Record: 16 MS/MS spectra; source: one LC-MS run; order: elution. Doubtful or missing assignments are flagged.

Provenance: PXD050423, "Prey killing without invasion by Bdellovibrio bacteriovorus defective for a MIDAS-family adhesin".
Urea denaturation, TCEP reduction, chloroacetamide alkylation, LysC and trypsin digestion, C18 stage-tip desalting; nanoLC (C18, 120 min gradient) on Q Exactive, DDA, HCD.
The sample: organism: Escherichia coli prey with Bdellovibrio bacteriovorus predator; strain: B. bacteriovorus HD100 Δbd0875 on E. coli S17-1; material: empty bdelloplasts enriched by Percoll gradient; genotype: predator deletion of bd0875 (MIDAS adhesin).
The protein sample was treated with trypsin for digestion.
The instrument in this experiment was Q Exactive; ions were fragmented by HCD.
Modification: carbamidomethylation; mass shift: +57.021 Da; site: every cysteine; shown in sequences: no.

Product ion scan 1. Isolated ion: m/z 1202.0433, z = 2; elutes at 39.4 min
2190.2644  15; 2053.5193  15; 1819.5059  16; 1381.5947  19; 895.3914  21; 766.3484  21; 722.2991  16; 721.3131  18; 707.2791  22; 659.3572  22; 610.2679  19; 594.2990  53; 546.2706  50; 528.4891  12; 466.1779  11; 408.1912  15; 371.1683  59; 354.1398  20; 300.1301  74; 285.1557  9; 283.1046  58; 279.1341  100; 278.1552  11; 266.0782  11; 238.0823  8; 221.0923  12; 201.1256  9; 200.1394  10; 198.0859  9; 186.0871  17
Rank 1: NGQAVGTNTIGSSEACMLGGM(ox)AMK isolated at M+2
Confidence: 45%
Next best: NGQAVGTNTIGSSEACMLGGMAM(ox)K isolated at M+2 (prob. 10%)
The peaks do not settle the modification site.
Fragment assignments under the best match:
2190.2644  15 "?"; 2053.5193  15 "?"; 1819.5059  16 "?"; 1381.5947  19 "y14-64"; 895.3914  21 "?"; 766.3484  21 "?"; 722.2991  16 "?"; 721.3131  18 "?"; 707.2791  22 "?"; 659.3572  22 "y7-64"; 610.2679  19 "y6"; 594.2990  53 "?"; 546.2706  50 "y6-64"; 528.4891  12 "?"; 466.1779  11 "?"; 408.1912  15 "?"; 371.1683  59 "b4"; 354.1398  20 "b4-17"; 300.1301  74 "b3"; 285.1557  9 "?"; 283.1046  58 "b3-17"; 279.1341  100 "?"; 278.1552  11 "y2"; 266.0782  11 "?"; 238.0823  8 "?"; 221.0923  12 "?"; 201.1256  9 "?"; 200.1394  10 "?"; 198.0859  9 "?"; 186.0871  17 "?"

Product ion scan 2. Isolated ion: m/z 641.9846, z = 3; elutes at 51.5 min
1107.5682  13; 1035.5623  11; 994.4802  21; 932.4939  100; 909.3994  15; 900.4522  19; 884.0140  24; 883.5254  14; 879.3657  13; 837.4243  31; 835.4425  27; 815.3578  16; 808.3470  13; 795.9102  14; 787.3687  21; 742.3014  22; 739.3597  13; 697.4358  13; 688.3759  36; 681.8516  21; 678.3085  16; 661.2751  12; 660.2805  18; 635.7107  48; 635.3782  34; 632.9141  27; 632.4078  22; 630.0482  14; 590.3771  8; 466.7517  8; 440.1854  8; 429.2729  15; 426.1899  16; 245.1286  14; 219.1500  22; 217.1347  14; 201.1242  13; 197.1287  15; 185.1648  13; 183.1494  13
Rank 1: SVM(ox)IDASHLPFAQNISR, carrying a sodium ion in place of a proton (+21.982 Da) at an undetermined site
Confidence: 40%
Fragment assignments:
1107.5682  13 "?"; 1035.5623  11 "?"; 994.4802  21 "?"; 932.4939  100 "y8"; 909.3994  15 "?"; 900.4522  19 "?"; 884.0140  24 "?"; 883.5254  14 "?"; 879.3657  13 "b8"; 837.4243  31 "?"; 835.4425  27 "y7"; 815.3578  16 "?"; 808.3470  13 "?"; 795.9102  14 "y14^2"; 787.3687  21 "?"; 742.3014  22 "b7"; 739.3597  13 "y13^2"; 697.4358  13 "?"; 688.3759  36 "y6"; 681.8516  21 "?"; 678.3085  16 "b7-64"; 661.2751  12 "?"; 660.2805  18 "?"; 635.7107  48 "?"; 635.3782  34 "?"; 632.9141  27 "?"; 632.4078  22 "?"; 630.0482  14 "?"; 590.3771  8 "?"; 466.7517  8 "y8^2"; 440.1854  8 "b8^2"; 429.2729  15 "?"; 426.1899  16 "?"; 245.1286  14 "?"; 219.1500  22 "?"; 217.1347  14 "?"; 201.1242  13 "?"; 197.1287  15 "?"; 185.1648  13 "?"; 183.1494  13 "?"

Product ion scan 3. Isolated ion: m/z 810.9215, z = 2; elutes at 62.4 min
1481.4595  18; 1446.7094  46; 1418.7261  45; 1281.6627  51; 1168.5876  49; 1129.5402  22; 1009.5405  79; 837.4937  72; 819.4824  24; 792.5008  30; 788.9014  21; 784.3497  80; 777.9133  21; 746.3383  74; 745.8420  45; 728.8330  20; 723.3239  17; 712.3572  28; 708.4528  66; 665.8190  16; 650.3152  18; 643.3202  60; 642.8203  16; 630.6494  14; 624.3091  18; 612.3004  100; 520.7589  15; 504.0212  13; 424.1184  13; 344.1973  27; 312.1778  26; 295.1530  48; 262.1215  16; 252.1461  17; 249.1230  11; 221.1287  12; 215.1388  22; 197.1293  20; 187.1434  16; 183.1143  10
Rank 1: ITFIDGDEGILLHR + a sodium ion in place of a proton (+21.982 Da) (site open)
Confidence: 40%
Fragment assignments:
1481.4595  18 "?"; 1446.7094  46 "?"; 1418.7261  45 "?"; 1281.6627  51 "?"; 1168.5876  49 "?"; 1129.5402  22 "?"; 1009.5405  79 "y9"; 837.4937  72 "y7"; 819.4824  24 "y7-18"; 792.5008  30 "?"; 788.9014  21 "?"; 784.3497  80 "b7"; 777.9133  21 "?"; 746.3383  74 "?"; 745.8420  45 "?"; 728.8330  20 "?"; 723.3239  17 "?"; 712.3572  28 "?"; 708.4528  66 "y6"; 665.8190  16 "?"; 650.3152  18 "?"; 643.3202  60 "?"; 642.8203  16 "?"; 630.6494  14 "?"; 624.3091  18 "?"; 612.3004  100 "b5"; 520.7589  15 "?"; 504.0212  13 "?"; 424.1184  13 "?"; 344.1973  27 "b3-18"; 312.1778  26 "y2"; 295.1530  48 "y2-17"; 262.1215  16 "?"; 252.1461  17 "?"; 249.1230  11 "int(TF)"; 221.1287  12 "int(TF-28)"; 215.1388  22 "b2"; 197.1293  20 "b2-18"; 187.1434  16 "a2"; 183.1143  10 "?"

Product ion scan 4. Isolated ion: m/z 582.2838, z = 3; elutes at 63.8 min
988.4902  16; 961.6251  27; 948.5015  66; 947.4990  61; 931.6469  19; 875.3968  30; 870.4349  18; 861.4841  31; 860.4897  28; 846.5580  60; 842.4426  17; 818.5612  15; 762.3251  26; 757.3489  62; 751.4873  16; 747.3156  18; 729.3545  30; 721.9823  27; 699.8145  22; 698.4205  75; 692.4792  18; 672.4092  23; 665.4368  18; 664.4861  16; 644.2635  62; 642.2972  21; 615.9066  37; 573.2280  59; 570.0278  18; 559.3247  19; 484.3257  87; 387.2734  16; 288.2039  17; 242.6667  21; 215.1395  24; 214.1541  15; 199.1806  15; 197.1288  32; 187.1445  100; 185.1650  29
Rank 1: DRGEDALIIYDDLSK and a sodium ion in place of a proton (+21.982 Da), position not fixed by the fragments
Confidence: 90%
Fragment assignments:
988.4902  16 "y8"; 961.6251  27 "?"; 948.5015  66 "?"; 947.4990  61 "?"; 931.6469  19 "?"; 875.3968  30 "y7"; 870.4349  18 "b8"; 861.4841  31 "?"; 860.4897  28 "?"; 846.5580  60 "?"; 842.4426  17 "a8"; 818.5612  15 "?"; 762.3251  26 "y6"; 757.3489  62 "b7"; 751.4873  16 "?"; 747.3156  18 "?"; 729.3545  30 "a7"; 721.9823  27 "?"; 699.8145  22 "b12^2"; 698.4205  75 "?"; 692.4792  18 "?"; 672.4092  23 "?"; 665.4368  18 "?"; 664.4861  16 "?"; 644.2635  62 "b6"; 642.2972  21 "b11^2"; 615.9066  37 "?"; 573.2280  59 "b5"; 570.0278  18 "?"; 559.3247  19 "?"; 484.3257  87 "?"; 387.2734  16 "?"; 288.2039  17 "?"; 242.6667  21 "?"; 215.1395  24 "?"; 214.1541  15 "?"; 199.1806  15 "?"; 197.1288  32 "?"; 187.1445  100 "?"; 185.1650  29 "?"

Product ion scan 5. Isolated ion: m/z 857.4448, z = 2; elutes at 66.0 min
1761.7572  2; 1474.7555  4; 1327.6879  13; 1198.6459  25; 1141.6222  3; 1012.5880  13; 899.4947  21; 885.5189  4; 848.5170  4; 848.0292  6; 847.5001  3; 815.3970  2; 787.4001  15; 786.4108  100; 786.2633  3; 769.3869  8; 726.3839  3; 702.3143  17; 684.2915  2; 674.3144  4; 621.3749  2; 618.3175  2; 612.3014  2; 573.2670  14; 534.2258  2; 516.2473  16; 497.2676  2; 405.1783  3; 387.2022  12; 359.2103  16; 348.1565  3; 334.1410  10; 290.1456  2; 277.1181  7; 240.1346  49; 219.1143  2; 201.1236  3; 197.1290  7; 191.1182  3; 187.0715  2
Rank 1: (+26)-AAAFEGELIPASQIDR
Confidence: 90%
PTMs: an acetaldehyde adduct on the N-terminus
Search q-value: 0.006
Fragment assignments:
1761.7572  2 "?"; 1474.7555  4 "y13"; 1327.6879  13 "y12"; 1198.6459  25 "y11"; 1141.6222  3 "y10"; 1012.5880  13 "y9"; 899.4947  21 "y8"; 885.5189  4 "?"; 848.5170  4 "?"; 848.0292  6 "?"; 847.5001  3 "?"; 815.3970  2 "b8"; 787.4001  15 "a8"; 786.4108  100 "y7"; 786.2633  3 "?"; 769.3869  8 "y7-17"; 726.3839  3 "?"; 702.3143  17 "b7"; 684.2915  2 "?"; 674.3144  4 "a7"; 621.3749  2 "?"; 618.3175  2 "y5"; 612.3014  2 "int(PASQID)"; 573.2670  14 "b6"; 534.2258  2 "?"; 516.2473  16 "b5"; 497.2676  2 "?"; 405.1783  3 "int(AFEG)"; 387.2022  12 "b4"; 359.2103  16 "a4"; 348.1565  3 "int(AFE)"; 334.1410  10 "int(FEG)"; 290.1456  2 "y2"; 277.1181  7 "int(FE)"; 240.1346  49 "b3"; 219.1143  2 "int(AF)"; 201.1236  3 "?"; 197.1290  7 "?"; 191.1182  3 "int(AF-28)"; 187.0715  2 "int(EG)"

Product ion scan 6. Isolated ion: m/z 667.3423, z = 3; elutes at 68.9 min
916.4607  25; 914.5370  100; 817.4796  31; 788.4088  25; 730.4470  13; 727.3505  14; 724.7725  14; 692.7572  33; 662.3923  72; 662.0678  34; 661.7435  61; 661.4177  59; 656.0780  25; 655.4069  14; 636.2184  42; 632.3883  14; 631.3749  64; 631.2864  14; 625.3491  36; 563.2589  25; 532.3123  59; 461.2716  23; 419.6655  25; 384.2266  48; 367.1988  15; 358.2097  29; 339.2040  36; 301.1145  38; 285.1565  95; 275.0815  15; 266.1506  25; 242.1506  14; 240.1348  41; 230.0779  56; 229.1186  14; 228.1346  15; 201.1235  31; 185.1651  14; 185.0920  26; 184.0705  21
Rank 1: (carb)-QIVLNCGEEPSVVANTVK
Confidence: 40%
Fragment assignments:
916.4607  25 "?"; 914.5370  100 "y9"; 817.4796  31 "y8"; 788.4088  25 "?"; 730.4470  13 "y7"; 727.3505  14 "?"; 724.7725  14 "?"; 692.7572  33 "?"; 662.3923  72 "?"; 662.0678  34 "?"; 661.7435  61 "?"; 661.4177  59 "?"; 656.0780  25 "?"; 655.4069  14 "?"; 636.2184  42 "?"; 632.3883  14 "?"; 631.3749  64 "y6"; 631.2864  14 "?"; 625.3491  36 "?"; 563.2589  25 "?"; 532.3123  59 "y5"; 461.2716  23 "y4"; 419.6655  25 "?"; 384.2266  48 "b3"; 367.1988  15 "b3-17"; 358.2097  29 "?"; 339.2040  36 "?"; 301.1145  38 "?"; 285.1565  95 "b2"; 275.0815  15 "?"; 266.1506  25 "?"; 242.1506  14 "?"; 240.1348  41 "?"; 230.0779  56 "?"; 229.1186  14 "?"; 228.1346  15 "?"; 201.1235  31 "?"; 185.1651  14 "?"; 185.0920  26 "?"; 184.0705  21 "?"

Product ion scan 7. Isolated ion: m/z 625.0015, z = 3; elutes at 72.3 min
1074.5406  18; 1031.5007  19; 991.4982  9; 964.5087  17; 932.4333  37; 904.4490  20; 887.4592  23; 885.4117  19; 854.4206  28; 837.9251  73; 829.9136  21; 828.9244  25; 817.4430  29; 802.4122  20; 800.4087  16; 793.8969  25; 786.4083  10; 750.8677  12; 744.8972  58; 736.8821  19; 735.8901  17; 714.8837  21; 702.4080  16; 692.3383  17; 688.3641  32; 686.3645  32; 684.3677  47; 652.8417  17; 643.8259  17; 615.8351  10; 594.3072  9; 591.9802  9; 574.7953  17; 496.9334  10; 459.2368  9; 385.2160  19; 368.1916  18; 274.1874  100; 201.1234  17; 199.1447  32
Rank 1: not identified

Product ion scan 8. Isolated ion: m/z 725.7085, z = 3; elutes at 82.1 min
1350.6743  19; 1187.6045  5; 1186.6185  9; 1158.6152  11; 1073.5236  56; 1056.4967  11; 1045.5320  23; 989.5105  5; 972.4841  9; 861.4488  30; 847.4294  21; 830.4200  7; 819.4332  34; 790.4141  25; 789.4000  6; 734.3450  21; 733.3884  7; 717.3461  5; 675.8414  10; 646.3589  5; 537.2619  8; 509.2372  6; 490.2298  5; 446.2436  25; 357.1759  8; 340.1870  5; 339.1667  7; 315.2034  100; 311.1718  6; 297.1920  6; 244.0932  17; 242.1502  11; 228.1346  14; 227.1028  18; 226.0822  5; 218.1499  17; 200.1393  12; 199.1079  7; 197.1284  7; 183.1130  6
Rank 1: AGLNEINLPELQAGSSIMPAK, carrying a sodium ion in place of a proton (+21.982 Da) at an undetermined site
Confidence: 90%
Fragment assignments:
1350.6743  19 "y13"; 1187.6045  5 "?"; 1186.6185  9 "b11"; 1158.6152  11 "a11"; 1073.5236  56 "b10"; 1056.4967  11 "b10-17"; 1045.5320  23 "a10"; 989.5105  5 "y10"; 972.4841  9 "y10-17"; 861.4488  30 "y9"; 847.4294  21 "?"; 830.4200  7 "?"; 819.4332  34 "?"; 790.4141  25 "y8"; 789.4000  6 "y15^2"; 734.3450  21 "?"; 733.3884  7 "y7"; 717.3461  5 "?"; 675.8414  10 "y13^2"; 646.3589  5 "y6"; 537.2619  8 "?"; 509.2372  6 "?"; 490.2298  5 "int(PE(na)LQ)"; 446.2436  25 "y4"; 357.1759  8 "int(LNE)"; 340.1870  5 "?"; 339.1667  7 "b4-17"; 315.2034  100 "y3"; 311.1718  6 "?"; 297.1920  6 "y3-18"; 244.0932  17 "int(NE)"; 242.1502  11 "b3"; 228.1346  14 "int(LN)"; 227.1028  18 "?"; 226.0822  5 "int(NE-18)"; 218.1499  17 "y2"; 200.1393  12 "y2-18"; 199.1079  7 "?"; 197.1284  7 "?"; 183.1130  6 "?"

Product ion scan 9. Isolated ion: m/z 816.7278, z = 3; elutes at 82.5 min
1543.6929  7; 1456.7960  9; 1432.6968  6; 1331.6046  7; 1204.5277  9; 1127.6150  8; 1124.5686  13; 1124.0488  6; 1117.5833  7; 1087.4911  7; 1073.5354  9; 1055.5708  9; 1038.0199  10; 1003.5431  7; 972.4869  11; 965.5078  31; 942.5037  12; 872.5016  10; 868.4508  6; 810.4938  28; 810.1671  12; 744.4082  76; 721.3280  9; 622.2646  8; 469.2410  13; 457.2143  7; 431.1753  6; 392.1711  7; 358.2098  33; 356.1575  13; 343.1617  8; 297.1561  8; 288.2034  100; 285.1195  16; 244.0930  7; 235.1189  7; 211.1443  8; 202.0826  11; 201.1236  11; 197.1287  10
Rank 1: NSTAMLTTFNEVNMKPIMDLR plus a sodium ion in place of a proton (+21.982 Da), site not determined
Confidence: 40%
Fragment assignments:
1543.6929  7 "?"; 1456.7960  9 "?"; 1432.6968  6 "?"; 1331.6046  7 "b12"; 1204.5277  9 "?"; 1127.6150  8 "?"; 1124.5686  13 "?"; 1124.0488  6 "y19^2"; 1117.5833  7 "y9"; 1087.4911  7 "?"; 1073.5354  9 "y18^2"; 1055.5708  9 "?"; 1038.0199  10 "y17^2"; 1003.5431  7 "y8"; 972.4869  11 "y16^2"; 965.5078  31 "?"; 942.5037  12 "?"; 872.5016  10 "y7"; 868.4508  6 "?"; 810.4938  28 "?"; 810.1671  12 "?"; 744.4082  76 "y6"; 721.3280  9 "?"; 622.2646  8 "?"; 469.2410  13 "?"; 457.2143  7 "int(PIMD)"; 431.1753  6 "?"; 392.1711  7 "?"; 358.2098  33 "?"; 356.1575  13 "b4-18"; 343.1617  8 "?"; 297.1561  8 "?"; 288.2034  100 "y2"; 285.1195  16 "b3-18"; 244.0930  7 "?"; 235.1189  7 "?"; 211.1443  8 "int(PI)"; 202.0826  11 "b2"; 201.1236  11 "?"; 197.1287  10 "?"

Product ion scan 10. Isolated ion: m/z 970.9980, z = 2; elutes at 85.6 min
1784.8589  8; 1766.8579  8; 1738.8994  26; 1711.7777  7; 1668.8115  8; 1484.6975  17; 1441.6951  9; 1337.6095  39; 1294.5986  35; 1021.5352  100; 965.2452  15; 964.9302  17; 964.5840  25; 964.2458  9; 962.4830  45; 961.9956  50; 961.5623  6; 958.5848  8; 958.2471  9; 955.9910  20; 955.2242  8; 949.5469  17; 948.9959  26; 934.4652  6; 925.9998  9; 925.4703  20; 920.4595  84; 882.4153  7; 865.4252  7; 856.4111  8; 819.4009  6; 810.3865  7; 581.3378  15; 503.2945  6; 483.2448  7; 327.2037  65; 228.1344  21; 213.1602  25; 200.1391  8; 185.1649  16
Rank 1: VLNIFPSIDTGVCAASVR and a sodium ion in place of a proton (+21.982 Da), position not fixed by the fragments
Confidence: 40%
Fragment assignments:
1784.8589  8 "?"; 1766.8579  8 "?"; 1738.8994  26 "?"; 1711.7777  7 "?"; 1668.8115  8 "?"; 1484.6975  17 "y14-17"; 1441.6951  9 "?"; 1337.6095  39 "y13-17"; 1294.5986  35 "?"; 1021.5352  100 "b9"; 965.2452  15 "?"; 964.9302  17 "?"; 964.5840  25 "?"; 964.2458  9 "?"; 962.4830  45 "parent-17^2"; 961.9956  50 "parent-18^2"; 961.5623  6 "?"; 958.5848  8 "?"; 958.2471  9 "?"; 955.9910  20 "?"; 955.2242  8 "?"; 949.5469  17 "?"; 948.9959  26 "?"; 934.4652  6 "?"; 925.9998  9 "?"; 925.4703  20 "?"; 920.4595  84 "y9"; 882.4153  7 "?"; 865.4252  7 "?"; 856.4111  8 "y16-17^2"; 819.4009  6 "?"; 810.3865  7 "?"; 581.3378  15 "?"; 503.2945  6 "y5"; 483.2448  7 "?"; 327.2037  65 "b3"; 228.1344  21 "int(LN)"; 213.1602  25 "b2"; 200.1391  8 "int(LN-28)"; 185.1649  16 "a2"

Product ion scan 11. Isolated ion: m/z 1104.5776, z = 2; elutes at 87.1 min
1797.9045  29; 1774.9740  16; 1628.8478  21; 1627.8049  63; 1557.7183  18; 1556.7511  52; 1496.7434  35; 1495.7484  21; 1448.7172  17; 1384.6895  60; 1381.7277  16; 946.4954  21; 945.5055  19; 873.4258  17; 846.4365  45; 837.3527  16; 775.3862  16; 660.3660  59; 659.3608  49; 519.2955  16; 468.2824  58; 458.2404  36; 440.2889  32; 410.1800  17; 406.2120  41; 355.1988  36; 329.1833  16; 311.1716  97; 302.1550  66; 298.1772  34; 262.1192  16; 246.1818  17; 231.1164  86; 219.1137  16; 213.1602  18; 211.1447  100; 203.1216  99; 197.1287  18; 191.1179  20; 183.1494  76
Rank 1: IPISGIAGDQQAALFGQLCVK with a sodium ion in place of a proton (+21.982 Da) (unlocalised)
Confidence: 40%
Fragment assignments:
1797.9045  29 "y17"; 1774.9740  16 "?"; 1628.8478  21 "?"; 1627.8049  63 "y15"; 1557.7183  18 "?"; 1556.7511  52 "y14"; 1496.7434  35 "?"; 1495.7484  21 "?"; 1448.7172  17 "?"; 1384.6895  60 "?"; 1381.7277  16 "?"; 946.4954  21 "?"; 945.5055  19 "?"; 873.4258  17 "?"; 846.4365  45 "b9"; 837.3527  16 "?"; 775.3862  16 "?"; 660.3660  59 "?"; 659.3608  49 "?"; 519.2955  16 "y4"; 468.2824  58 "b5"; 458.2404  36 "?"; 440.2889  32 "a5"; 410.1800  17 "?"; 406.2120  41 "y3"; 355.1988  36 "int(PISG)"; 329.1833  16 "int(SGIA)"; 311.1716  97 "?"; 302.1550  66 "?"; 298.1772  34 "int(PIS)"; 262.1192  16 "?"; 246.1818  17 "y2"; 231.1164  86 "?"; 219.1137  16 "?"; 213.1602  18 "?"; 211.1447  100 "b2"; 203.1216  99 "?"; 197.1287  18 "?"; 191.1179  20 "?"; 183.1494  76 "a2"

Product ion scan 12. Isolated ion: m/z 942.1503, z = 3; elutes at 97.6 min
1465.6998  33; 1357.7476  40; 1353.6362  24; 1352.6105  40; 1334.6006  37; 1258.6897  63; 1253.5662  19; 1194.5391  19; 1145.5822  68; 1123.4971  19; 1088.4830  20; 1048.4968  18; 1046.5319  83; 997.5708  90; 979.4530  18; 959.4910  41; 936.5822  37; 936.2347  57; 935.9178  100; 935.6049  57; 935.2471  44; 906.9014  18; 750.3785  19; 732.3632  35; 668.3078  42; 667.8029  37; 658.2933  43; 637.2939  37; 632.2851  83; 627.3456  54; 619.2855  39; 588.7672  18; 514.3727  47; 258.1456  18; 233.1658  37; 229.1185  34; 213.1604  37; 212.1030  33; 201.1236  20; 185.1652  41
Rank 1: ELEHQLNDSGASAIVIVSNFAHTLEK isolated at M+2
Confidence: 90%
PTMs: none
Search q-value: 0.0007
Fragment assignments:
1465.6998  33 "b14"; 1357.7476  40 "y12"; 1353.6362  24 "?"; 1352.6105  40 "b13"; 1334.6006  37 "b13-18"; 1258.6897  63 "y11"; 1253.5662  19 "?"; 1194.5391  19 "b11"; 1145.5822  68 "y10"; 1123.4971  19 "b10"; 1088.4830  20 "?"; 1048.4968  18 "?"; 1046.5319  83 "y9"; 997.5708  90 "?"; 979.4530  18 "b8"; 959.4910  41 "y8"; 936.5822  37 "?"; 936.2347  57 "?"; 935.9178  100 "?"; 935.6049  57 "?"; 935.2471  44 "?"; 906.9014  18 "?"; 750.3785  19 "b6"; 732.3632  35 "b6-18"; 668.3078  42 "b13-18^2 iso1"; 667.8029  37 "b13-18^2"; 658.2933  43 "?"; 637.2939  37 "b5"; 632.2851  83 "b12-18^2"; 627.3456  54 "y5"; 619.2855  39 "b5-18"; 588.7672  18 "b11-18^2"; 514.3727  47 "?"; 258.1456  18 "y2-18"; 233.1658  37 "?"; 229.1185  34 "?"; 213.1604  37 "int(IV)"; 212.1030  33 "?"; 201.1236  20 "?"; 185.1652  41 "int(IV-28)"

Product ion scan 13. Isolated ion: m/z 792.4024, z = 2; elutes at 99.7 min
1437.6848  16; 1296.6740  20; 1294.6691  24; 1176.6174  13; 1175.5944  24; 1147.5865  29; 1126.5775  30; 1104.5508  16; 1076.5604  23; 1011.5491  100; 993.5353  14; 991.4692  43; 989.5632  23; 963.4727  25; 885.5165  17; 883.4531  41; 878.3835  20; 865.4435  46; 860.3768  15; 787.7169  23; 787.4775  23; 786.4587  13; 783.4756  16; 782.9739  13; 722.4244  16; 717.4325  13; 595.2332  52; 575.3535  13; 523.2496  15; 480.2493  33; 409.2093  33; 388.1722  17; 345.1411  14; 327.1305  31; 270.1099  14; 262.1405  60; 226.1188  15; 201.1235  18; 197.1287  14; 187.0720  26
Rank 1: DATGIDPVSLIAFDK + a sodium ion in place of a proton (+21.982 Da) (site open)
Confidence: 90%
Fragment assignments:
1437.6848  16 "b14"; 1296.6740  20 "y12"; 1294.6691  24 "?"; 1176.6174  13 "?"; 1175.5944  24 "b12"; 1147.5865  29 "?"; 1126.5775  30 "y10"; 1104.5508  16 "b11"; 1076.5604  23 "a11"; 1011.5491  100 "?"; 993.5353  14 "?"; 991.4692  43 "b10"; 989.5632  23 "y9"; 963.4727  25 "a10"; 885.5165  17 "?"; 883.4531  41 "?"; 878.3835  20 "b9"; 865.4435  46 "?"; 860.3768  15 "b9-18"; 787.7169  23 "?"; 787.4775  23 "?"; 786.4587  13 "?"; 783.4756  16 "?"; 782.9739  13 "?"; 722.4244  16 "?"; 717.4325  13 "?"; 595.2332  52 "b6"; 575.3535  13 "?"; 523.2496  15 "?"; 480.2493  33 "y4"; 409.2093  33 "y3"; 388.1722  17 "?"; 345.1411  14 "b4"; 327.1305  31 "b4-18"; 270.1099  14 "b3-18"; 262.1405  60 "y2"; 226.1188  15 "?"; 201.1235  18 "int(SL)"; 197.1287  14 "int(PV)"; 187.0720  26 "b2"

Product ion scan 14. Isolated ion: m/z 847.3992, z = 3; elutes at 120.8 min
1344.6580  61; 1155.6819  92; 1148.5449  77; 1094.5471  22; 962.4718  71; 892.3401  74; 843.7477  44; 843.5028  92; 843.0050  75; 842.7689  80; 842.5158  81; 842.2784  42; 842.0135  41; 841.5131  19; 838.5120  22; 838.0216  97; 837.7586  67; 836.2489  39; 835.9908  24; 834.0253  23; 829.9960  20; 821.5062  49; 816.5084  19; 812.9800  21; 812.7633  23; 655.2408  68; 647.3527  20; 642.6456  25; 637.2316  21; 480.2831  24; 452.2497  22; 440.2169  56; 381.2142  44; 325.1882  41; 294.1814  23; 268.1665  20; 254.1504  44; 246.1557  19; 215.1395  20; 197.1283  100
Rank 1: TGEM(ox)GYPSALTAPVWGFYDVSFK isolated at M+1
Confidence: 90%
PTMs: oxidation on M4
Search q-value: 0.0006
Fragment assignments:
1344.6580  61 "y11"; 1155.6819  92 "?"; 1148.5449  77 "y9"; 1094.5471  22 "?"; 962.4718  71 "y8"; 892.3401  74 "?"; 843.7477  44 "?"; 843.5028  92 "?"; 843.0050  75 "?"; 842.7689  80 "?"; 842.5158  81 "?"; 842.2784  42 "?"; 842.0135  41 "?"; 841.5131  19 "?"; 838.5120  22 "?"; 838.0216  97 "?"; 837.7586  67 "?"; 836.2489  39 "?"; 835.9908  24 "?"; 834.0253  23 "?"; 829.9960  20 "?"; 821.5062  49 "?"; 816.5084  19 "?"; 812.9800  21 "?"; 812.7633  23 "?"; 655.2408  68 "b6"; 647.3527  20 "?"; 642.6456  25 "?"; 637.2316  21 "b6-18"; 480.2831  24 "y4"; 452.2497  22 "?"; 440.2169  56 "?"; 381.2142  44 "y3"; 325.1882  41 "?"; 294.1814  23 "y2"; 268.1665  20 "int(APV)"; 254.1504  44 "?"; 246.1557  19 "?"; 215.1395  20 "?"; 197.1283  100 "?"

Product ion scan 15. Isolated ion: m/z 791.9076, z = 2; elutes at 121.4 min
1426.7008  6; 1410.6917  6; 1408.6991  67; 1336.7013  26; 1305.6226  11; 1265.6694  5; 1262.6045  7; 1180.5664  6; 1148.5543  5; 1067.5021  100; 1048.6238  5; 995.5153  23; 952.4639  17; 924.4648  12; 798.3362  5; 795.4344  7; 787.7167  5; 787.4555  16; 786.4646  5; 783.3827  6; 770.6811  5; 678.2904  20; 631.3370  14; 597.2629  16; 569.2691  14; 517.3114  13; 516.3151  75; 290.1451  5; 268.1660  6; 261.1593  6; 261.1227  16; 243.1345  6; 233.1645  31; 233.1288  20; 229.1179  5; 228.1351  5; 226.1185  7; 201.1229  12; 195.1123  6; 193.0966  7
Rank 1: FLNAEIIEDILDR with a sodium ion in place of a proton (+21.982 Da); the site is not settled
Confidence: 90%
Fragment assignments:
1426.7008  6 "?"; 1410.6917  6 "?"; 1408.6991  67 "b12"; 1336.7013  26 "?"; 1305.6226  11 "y11-17"; 1265.6694  5 "?"; 1262.6045  7 "?"; 1180.5664  6 "b10"; 1148.5543  5 "?"; 1067.5021  100 "b9"; 1048.6238  5 "?"; 995.5153  23 "?"; 952.4639  17 "b8"; 924.4648  12 "?"; 798.3362  5 "?"; 795.4344  7 "?"; 787.7167  5 "?"; 787.4555  16 "?"; 786.4646  5 "?"; 783.3827  6 "parent-17^2"; 770.6811  5 "?"; 678.2904  20 "?"; 631.3370  14 "y5"; 597.2629  16 "b5"; 569.2691  14 "a5"; 517.3114  13 "?"; 516.3151  75 "y4"; 290.1451  5 "y2"; 268.1660  6 "?"; 261.1593  6 "b2"; 261.1227  16 "?"; 243.1345  6 "int(IE)"; 233.1645  31 "a2"; 233.1288  20 "?"; 229.1179  5 "int(DI)"; 228.1351  5 "int(LN)"; 226.1185  7 "?"; 201.1229  12 "int(DI-28)"; 195.1123  6 "?"; 193.0966  7 "?"

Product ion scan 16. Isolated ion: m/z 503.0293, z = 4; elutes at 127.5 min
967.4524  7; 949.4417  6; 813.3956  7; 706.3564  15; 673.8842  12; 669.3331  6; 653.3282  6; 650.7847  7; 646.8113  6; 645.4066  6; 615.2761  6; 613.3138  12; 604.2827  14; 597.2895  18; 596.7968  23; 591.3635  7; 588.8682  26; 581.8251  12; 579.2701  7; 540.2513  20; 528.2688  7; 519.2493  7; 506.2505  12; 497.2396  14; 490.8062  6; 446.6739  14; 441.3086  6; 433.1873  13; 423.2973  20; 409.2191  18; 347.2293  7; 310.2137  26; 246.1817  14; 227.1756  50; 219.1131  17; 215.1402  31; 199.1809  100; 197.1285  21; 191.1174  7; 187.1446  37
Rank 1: LIITITEGIPTLDMLTVK plus a calcium ion in place of two protons (+37.947 Da), site not determined
Confidence: 40%
Fragment assignments:
967.4524  7 "?"; 949.4417  6 "?"; 813.3956  7 "?"; 706.3564  15 "?"; 673.8842  12 "?"; 669.3331  6 "?"; 653.3282  6 "?"; 650.7847  7 "?"; 646.8113  6 "?"; 645.4066  6 "?"; 615.2761  6 "?"; 613.3138  12 "y11^2"; 604.2827  14 "?"; 597.2895  18 "?"; 596.7968  23 "?"; 591.3635  7 "?"; 588.8682  26 "?"; 581.8251  12 "?"; 579.2701  7 "?"; 540.2513  20 "?"; 528.2688  7 "?"; 519.2493  7 "?"; 506.2505  12 "?"; 497.2396  14 "?"; 490.8062  6 "?"; 446.6739  14 "?"; 441.3086  6 "b4"; 433.1873  13 "?"; 423.2973  20 "b4-18"; 409.2191  18 "?"; 347.2293  7 "y3"; 310.2137  26 "?"; 246.1817  14 "y2"; 227.1756  50 "b2"; 219.1131  17 "?"; 215.1402  31 "?"; 199.1809  100 "a2"; 197.1285  21 "?"; 191.1174  7 "?"; 187.1446  37 "?"